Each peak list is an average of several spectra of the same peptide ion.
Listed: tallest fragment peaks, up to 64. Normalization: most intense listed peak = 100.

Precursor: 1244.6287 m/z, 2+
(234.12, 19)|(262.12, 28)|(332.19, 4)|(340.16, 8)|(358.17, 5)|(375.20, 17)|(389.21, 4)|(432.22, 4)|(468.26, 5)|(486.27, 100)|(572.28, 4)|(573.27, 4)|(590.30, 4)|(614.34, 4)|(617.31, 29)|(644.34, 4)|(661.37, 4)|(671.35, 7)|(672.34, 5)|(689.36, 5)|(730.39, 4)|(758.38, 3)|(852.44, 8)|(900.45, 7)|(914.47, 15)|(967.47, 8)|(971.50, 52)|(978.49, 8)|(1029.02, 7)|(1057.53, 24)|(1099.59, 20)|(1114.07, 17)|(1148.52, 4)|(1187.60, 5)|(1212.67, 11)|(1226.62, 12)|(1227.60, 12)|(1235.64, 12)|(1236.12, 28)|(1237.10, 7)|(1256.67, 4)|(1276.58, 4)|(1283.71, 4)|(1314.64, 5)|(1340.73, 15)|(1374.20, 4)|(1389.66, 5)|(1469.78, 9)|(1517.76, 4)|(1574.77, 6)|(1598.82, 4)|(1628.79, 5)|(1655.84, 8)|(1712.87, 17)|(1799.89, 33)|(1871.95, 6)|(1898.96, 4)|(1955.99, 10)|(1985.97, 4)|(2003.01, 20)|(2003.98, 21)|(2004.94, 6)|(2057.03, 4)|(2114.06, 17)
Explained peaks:
a2 234.12
b2 262.12
y3 332.19
int(PGGQ) 340.16
b3-NH3 358.17
b3 375.20
y4 389.21
b4 432.22
y5 486.27
b6-H2O 572.28
b6-NH3 573.27
b6 590.30
y6 617.31
a7 661.37
b7-H2O 671.35
b7-NH3 672.34
b7 689.36
y7 730.39
b8-H2O 758.38
y19²⁺ 900.45
y9 914.47
y10 971.50
y21²⁺ 978.49
y22²⁺ 1029.02
y23²⁺ 1057.53
y11 1099.59
y24²⁺ 1114.07
b12 1148.52
y25²⁺ 1187.60
y12 1212.67
precursor-NH3²⁺ 1236.12
b14 1276.58
y13 1283.71
y14 1340.73
b15 1389.66
y15 1469.78
b16 1517.76
b17 1574.77
y16 1598.82
y17 1655.84
y18 1712.87
y19 1799.89
b20 1871.95
y20 1898.96
y21 1955.99
b21-NH3 1985.97
y22 2057.03
y23 2114.06
Interpretation: NFIGTGVSGGEEGALKGPSIMPGGQK
Reliability: 0.99
Formula: C107H174N30O36S
Monoisotopic mass: 2487.2428 Da
Matched intensity: 82%
From protein: 6-phosphogluconate dehydrogenase, decarboxylating (gnd, P00350)
Organism: Escherichia coli
Order not fixed by the main ion series: P18-S19, G24-K26

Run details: Organism(s): Escherichia coli. Fragment ions were generated by HCD.